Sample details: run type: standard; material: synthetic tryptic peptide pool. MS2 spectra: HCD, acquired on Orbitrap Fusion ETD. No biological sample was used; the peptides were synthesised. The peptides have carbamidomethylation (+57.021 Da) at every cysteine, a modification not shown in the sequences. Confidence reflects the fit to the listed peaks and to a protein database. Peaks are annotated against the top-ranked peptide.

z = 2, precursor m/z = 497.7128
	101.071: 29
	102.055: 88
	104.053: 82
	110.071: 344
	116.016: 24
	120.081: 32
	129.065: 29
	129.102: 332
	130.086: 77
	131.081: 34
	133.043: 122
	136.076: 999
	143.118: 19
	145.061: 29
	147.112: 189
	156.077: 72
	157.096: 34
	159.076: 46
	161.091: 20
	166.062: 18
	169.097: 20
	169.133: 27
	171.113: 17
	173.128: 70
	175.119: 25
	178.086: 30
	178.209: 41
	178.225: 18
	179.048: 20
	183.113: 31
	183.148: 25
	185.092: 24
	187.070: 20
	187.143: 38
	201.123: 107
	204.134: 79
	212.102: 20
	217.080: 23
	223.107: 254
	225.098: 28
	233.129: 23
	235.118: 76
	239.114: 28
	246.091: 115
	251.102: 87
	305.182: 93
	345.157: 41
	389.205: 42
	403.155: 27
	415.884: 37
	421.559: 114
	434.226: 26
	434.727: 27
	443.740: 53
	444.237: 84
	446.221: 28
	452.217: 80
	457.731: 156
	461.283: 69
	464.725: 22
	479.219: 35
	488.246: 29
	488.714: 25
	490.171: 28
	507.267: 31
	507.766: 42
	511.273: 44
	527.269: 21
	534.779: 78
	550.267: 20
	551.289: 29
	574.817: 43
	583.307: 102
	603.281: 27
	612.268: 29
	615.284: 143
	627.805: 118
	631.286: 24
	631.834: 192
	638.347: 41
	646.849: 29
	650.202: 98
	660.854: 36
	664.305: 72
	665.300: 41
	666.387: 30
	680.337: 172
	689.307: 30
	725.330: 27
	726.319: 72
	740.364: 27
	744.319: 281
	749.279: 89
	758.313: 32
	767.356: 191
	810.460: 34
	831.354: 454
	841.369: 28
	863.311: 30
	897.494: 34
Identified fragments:
immonium E	102.06
immonium M	104.05
y1-H2O	129.10
y1-NH3	130.09
immonium Y	136.08
y1	147.11
y2	204.13
a2	223.11
b2	251.10
y3	305.18
y4	452.22
y5-CH4SO	551.29
y5	615.28
y6-H2O	726.32
y6	744.32
y7-CH4SO	767.36
y7	831.35
Top candidate: YSEYM[+15.9949]TGK [0.99]
Mods: oxidation on M5
Calculated monoisotopic mass: 993.4113 Da
Precursor error: -0.3 ppm
Cleavages seen: 7 of 7
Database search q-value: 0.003
Peptide ends: one end was not made by the enzyme